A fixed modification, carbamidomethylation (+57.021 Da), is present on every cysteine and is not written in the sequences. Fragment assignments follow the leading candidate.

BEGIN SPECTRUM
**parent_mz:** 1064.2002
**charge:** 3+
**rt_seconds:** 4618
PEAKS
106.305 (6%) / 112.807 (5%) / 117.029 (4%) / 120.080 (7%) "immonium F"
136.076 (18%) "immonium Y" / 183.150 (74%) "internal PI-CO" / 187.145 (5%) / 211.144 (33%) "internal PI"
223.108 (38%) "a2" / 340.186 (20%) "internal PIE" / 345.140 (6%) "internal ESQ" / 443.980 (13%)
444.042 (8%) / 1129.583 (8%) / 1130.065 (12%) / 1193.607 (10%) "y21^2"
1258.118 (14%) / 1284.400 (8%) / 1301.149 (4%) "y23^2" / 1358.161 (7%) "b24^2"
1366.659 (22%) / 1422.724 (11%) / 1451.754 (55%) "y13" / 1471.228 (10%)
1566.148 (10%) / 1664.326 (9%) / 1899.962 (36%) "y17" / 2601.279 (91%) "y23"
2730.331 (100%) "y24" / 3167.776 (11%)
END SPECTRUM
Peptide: SYPIESQEMLLGYLDREGFSVTQATLSR (prob. 0.60)
Precursor neutral mass: 3189.579 Da

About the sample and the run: The sample: material: cell pellet. The protein sample was treated with trypsin for digestion. The measurements were made on Q Exactive.